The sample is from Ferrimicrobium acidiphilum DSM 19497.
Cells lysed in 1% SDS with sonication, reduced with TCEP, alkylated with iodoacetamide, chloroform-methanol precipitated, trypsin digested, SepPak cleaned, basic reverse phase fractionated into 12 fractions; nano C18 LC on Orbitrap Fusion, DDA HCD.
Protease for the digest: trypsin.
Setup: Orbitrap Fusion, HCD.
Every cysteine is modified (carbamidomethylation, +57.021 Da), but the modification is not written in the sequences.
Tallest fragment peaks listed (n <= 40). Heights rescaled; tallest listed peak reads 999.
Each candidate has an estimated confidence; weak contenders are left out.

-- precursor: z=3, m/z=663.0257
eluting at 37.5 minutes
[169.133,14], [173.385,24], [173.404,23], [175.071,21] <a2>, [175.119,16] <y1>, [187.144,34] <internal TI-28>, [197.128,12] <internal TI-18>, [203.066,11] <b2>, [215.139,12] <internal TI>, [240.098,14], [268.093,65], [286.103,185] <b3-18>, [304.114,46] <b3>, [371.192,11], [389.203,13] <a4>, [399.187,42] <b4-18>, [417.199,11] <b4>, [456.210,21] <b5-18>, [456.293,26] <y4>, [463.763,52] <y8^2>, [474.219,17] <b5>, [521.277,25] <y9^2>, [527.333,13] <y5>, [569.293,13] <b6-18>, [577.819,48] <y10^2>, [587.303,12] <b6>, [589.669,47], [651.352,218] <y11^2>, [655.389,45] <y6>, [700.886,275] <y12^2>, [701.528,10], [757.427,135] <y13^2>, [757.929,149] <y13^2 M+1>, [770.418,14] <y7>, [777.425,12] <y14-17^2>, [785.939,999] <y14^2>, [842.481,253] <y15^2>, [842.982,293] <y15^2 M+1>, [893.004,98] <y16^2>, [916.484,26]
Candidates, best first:
* DSTIGLVFLDRDQAPLAR | 0.99
Modified residues: none
Precursor error: +0.9 ppm
Backbone bonds with an ion: 14 of 17
Precursor neutral mass: 1986.055 Da